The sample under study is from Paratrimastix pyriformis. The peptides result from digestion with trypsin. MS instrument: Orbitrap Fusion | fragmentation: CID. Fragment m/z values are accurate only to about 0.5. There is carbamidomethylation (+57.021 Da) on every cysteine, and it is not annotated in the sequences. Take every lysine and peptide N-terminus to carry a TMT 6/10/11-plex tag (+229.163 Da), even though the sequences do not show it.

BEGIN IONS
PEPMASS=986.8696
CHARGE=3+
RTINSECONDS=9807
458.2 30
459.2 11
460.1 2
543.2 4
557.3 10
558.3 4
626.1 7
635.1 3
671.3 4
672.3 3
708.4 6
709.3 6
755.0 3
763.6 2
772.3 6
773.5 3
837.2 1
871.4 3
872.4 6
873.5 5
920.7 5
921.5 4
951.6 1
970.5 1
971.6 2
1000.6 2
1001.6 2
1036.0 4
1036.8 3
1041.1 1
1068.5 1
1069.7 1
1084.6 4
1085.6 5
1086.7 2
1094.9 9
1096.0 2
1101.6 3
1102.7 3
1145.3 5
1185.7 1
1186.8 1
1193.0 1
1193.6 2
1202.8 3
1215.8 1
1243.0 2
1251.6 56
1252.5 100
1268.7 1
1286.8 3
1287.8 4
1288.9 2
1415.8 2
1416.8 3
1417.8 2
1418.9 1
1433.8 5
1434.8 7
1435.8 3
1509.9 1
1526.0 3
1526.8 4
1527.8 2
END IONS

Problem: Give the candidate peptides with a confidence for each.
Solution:
1) ELVEGDIVTTFPITLTEVTNVPADR: near certain, 99%

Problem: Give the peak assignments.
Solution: 1251.6 is b21++ | 458.2 is y4 | 459.2 is y4 M+1 | 557.3 is y5 | 872.4 is b6 | 772.3 is y7 | 1433.8 is b11 | 558.3 is y5 M+1 | 671.3 is y6 | 1084.6 is b8 | 773.5 is y7 M+1 | 1286.8 is b10 | 871.4 is y8 | 1415.8 is b11-H2O | 1000.6 is y9 | 763.6 is y14++ | 1001.6 is y9 M+1 | 1185.7 is b9

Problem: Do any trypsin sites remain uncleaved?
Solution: The peptide contains none.

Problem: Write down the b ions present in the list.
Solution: b6, b8, b9, b10, b11 and b21.

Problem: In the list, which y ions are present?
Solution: y4, y5, y6, y7, y8, y9 and y14.

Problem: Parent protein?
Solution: Mast cell surface antigen-1 (PAPYR_2747, A0ABQ8UVW8), residues 174 to 198.